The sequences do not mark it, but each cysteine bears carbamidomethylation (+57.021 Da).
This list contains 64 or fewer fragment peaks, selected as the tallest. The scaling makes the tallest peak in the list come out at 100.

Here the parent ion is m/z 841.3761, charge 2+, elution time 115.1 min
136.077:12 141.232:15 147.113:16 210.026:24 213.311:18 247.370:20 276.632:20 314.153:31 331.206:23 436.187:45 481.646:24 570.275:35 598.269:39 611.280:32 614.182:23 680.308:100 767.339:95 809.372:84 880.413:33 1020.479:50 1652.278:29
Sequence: MSLEHGM(ox)ISPFCEK
Match confidence: 0.99
Chemical formula: C71H112N18O23S3
Calculated mass: 1680.7310 Da
Protein match: dCTP deaminase (dcd, O25136)
Residues: 12-25
Taxon: Helicobacter pylori
Precursor neutral mass: 1680.738 Da
Residues the ladder does not order: M1-E4, G6-I8, P10-F11, C12-E13
Matched peaks:
mz,ion
147.11,y1
436.19,y3
680.31,y5
767.34,y6
611.28,y10^2
598.27,b5
1020.48,y9-CH4SO
314.15,b3-H2O
570.28,a5
809.37,precursor-CH4SO^2

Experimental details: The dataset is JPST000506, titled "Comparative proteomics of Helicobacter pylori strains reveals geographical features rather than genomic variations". Conditions of this sample: organism: Helicobacter pylori. The digesting enzyme was trypsin.